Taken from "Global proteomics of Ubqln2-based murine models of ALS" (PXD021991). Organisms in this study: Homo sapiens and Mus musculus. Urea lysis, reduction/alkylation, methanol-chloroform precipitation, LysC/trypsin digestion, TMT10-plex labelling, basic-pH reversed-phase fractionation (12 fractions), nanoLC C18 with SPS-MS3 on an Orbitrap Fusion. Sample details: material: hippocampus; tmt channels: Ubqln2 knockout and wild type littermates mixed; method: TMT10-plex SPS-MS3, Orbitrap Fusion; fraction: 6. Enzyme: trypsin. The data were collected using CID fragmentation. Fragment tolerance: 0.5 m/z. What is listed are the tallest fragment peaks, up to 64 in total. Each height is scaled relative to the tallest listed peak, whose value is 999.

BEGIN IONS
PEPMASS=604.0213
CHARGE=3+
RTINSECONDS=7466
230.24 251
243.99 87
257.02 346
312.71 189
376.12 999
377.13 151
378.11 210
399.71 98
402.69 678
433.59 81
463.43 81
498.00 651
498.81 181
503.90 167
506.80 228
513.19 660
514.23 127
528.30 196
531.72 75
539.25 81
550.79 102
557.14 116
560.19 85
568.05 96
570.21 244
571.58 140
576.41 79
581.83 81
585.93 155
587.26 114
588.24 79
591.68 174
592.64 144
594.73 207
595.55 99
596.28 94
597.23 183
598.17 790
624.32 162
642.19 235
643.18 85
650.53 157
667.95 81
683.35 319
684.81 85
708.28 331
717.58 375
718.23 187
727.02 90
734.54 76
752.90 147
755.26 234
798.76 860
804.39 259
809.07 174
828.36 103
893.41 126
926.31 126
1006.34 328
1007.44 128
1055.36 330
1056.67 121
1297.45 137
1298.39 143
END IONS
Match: [+229.1629]-LQVLDQELEHK[+229.1629] (confident)
Precursor mass error: +1.0 ppm
Explained intensity: 43%
Peak annotations: 376.12 y1, 513.19 y2, 257.02 y2++, 642.19 y3, 755.26 y4, 378.11 y4++, 506.80 y6++, 734.54 y10++, 570.21 b3, 683.35 b4, 399.71 b5++, 926.31 b6, 1055.36 b7, 528.30 b7++, 1297.45 b9, 717.58 b10++, 598.17 p-H2O+++, 377.13 y1 13C, 514.23 y2 13C, 643.18 y3 13C